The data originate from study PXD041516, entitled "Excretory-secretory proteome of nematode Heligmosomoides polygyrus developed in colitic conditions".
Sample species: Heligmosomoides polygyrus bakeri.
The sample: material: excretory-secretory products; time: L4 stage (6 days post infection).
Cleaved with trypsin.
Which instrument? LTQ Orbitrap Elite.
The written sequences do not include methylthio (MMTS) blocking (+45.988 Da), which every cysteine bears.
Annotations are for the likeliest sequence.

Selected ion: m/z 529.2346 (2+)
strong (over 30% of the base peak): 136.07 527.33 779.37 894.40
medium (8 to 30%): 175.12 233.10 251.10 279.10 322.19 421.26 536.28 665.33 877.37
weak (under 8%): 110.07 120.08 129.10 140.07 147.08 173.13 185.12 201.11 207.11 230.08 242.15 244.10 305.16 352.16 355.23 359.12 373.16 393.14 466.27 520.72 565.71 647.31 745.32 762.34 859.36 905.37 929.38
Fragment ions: 120.08 (immonium F), 136.07 (immonium Y), 175.12 (y1+), 251.10 (a2+), 279.10 (b2+), 305.16 (y2-NH3+), 322.19 (y2+), 393.14 (b3+), 421.26 (y3+), 520.72 (prec-NH3++), 536.28 (y4+), 647.31 (y5-H2O+), 665.33 (y5+), 762.34 (y6-NH3+), 779.37 (y6+), 877.37 (y7-NH3+), 894.40 (y7+)
Interpretation: YDNEDVFR
Probability correct: 99%
Formula: C46H64N12O17; Precursor mass error: +3.2 ppm; Explained intensity: 74%; Backbone bonds with an ion: 7 of 7; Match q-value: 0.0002; Source protein: Myoglobin-1 (myb-1, G3C8V8); Protein positions: 100-107; Peptide ends: one end was not made by the enzyme; Residues whose order the peaks leave open: none